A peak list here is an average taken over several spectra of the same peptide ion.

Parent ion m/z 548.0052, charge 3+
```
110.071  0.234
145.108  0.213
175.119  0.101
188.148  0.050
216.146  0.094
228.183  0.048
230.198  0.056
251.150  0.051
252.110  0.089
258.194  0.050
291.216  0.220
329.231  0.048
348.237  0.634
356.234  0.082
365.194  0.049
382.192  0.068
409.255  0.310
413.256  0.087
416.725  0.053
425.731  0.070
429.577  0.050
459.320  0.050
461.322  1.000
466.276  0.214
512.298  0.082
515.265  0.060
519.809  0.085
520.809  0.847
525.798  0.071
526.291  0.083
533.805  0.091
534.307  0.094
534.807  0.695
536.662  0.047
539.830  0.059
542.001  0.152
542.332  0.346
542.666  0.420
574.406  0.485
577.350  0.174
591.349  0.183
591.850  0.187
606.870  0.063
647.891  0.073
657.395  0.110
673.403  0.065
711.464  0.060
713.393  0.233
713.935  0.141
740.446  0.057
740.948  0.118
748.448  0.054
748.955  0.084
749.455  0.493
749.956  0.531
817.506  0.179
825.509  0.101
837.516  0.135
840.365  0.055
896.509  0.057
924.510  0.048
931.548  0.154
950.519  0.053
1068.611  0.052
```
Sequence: [+144.1021]-ALTK[+144.1021]DNHLLGK[+144.1021]
Confidence: 0.99
Modifications: an iTRAQ 4-plex tag on the N-terminus, an iTRAQ 4-plex tag on K4 and an iTRAQ 4-plex tag on K11; Chemical formula: C65[13C]9H128N19[15N]3O19; Intensity explained: 63%
Peak assignments: 291.22 -> y1 +K[+144.1021] | 348.24 -> y2 +G | 461.32 -> y3 +L | 574.41 -> y4 +L | 711.46 -> y5 +H | 356.23 -> y5++ | 825.51 -> y6 +N | 413.26 -> y6++ | 606.87 -> y8++ +K[+144.1021]D | 657.40 -> y9++ +T | 713.94 -> y10++ +L | 216.15 -> b1 +[+144.1021]-A | 329.23 -> b2 +L | 817.51 -> b5 +TK[+144.1021]D | 409.26 -> b5++ | 931.55 -> b6 +N | 466.28 -> b6++ | 1068.61 -> b7 +H | 534.81 -> b7++ | 591.35 -> b8++ +L | 647.89 -> b9++ +L | 525.80 -> b7-H2O++ | 526.29 -> b7-NH3++ | 542.00 -> parent-H2O+++ | 542.33 -> parent-NH3+++ | 251.15 -> int HL | 252.11 -> int NH | 365.19 -> int NHL | 110.07 -> imm. H | 145.11 -> intact tag | 542.67 -> parent-NH3+++ isotope | 591.85 -> b8++ isotope

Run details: The biological material was derived from Plasmodium falciparum. For these spectra the fragmentation method was HCD.